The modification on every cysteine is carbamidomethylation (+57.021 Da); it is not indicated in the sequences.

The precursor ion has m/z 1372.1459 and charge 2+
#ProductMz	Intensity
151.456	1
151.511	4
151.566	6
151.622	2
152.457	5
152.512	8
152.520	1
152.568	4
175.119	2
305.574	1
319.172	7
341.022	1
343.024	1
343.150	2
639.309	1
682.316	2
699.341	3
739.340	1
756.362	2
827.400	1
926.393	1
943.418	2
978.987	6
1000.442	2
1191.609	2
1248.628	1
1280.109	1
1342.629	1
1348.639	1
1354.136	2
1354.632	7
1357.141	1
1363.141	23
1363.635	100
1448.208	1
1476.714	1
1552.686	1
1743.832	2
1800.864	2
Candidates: {"QGPSGSSGERGPPGPM[+15.9949]GPPGLAGPPGESGR": 0.70, "QGPSGSSGERGPP[+15.9949]GPMGPPGLAGPPGESGR": 0.15}
Same sequence; the site is what is uncertain.
Source protein: Collagen alpha-1(I) chain (Col1a1, P11087)
Residues: 974-1003
Species: Mus musculus
Fragment ions for the leading candidate: 175.119 y1, 319.172 y3, 699.341 y7, 756.362 y8, 827.400 y9, 1191.609 y13, 1248.628 y14, 1743.832 y19, 1800.864 y20, 978.987 y21^2+, 943.418 b10, 1000.442 b11, 1552.686 b17, 682.316 y7-NH3, 739.340 y8-NH3, 926.393 b10-NH3, 1363.141 precursor-H2O^2+, 1363.635 precursor-NH3^2+

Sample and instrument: Organism(s): Mus musculus. Sample details: treatment: pulsed SILAC heavy lysine diet. Digested with trypsin. The peptide ions were fragmented by HCD.